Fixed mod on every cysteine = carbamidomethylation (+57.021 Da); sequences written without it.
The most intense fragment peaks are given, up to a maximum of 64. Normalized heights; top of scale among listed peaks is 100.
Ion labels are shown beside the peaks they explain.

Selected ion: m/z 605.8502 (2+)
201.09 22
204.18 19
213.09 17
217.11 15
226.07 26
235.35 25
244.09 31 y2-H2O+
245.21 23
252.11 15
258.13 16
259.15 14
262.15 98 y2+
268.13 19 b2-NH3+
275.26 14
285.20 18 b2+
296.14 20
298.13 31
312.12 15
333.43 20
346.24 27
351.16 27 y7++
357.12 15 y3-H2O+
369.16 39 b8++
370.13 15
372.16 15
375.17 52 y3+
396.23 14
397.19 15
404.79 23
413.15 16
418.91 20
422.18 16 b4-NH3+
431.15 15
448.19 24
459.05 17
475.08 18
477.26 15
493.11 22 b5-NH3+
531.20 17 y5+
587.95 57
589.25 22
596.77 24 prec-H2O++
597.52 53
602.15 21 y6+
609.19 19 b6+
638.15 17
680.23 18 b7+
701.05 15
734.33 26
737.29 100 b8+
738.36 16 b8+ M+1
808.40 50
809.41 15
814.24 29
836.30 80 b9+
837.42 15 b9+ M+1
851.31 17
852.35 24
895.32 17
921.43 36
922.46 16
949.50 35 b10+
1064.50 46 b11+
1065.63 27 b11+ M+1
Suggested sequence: QRGPAVAGVLDK
Estimated confidence: confident
Alternatives: n/a
Calculated monoisotopic mass: 1209.6830 Da; Residues whose order the peaks leave open: Q1-R2, G3-A5

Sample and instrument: Source species: Bacillus subtilis subsp. subtilis NCIB 3610 = ATCC 6051 = DSM 10. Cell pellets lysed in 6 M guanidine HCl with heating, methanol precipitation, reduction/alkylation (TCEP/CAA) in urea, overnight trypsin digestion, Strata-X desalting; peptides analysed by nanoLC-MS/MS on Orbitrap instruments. Proteins were cut into peptides with trypsin. The data were collected using HCD fragmentation. Fragment masses are of low resolution, good to about 0.5 m/z.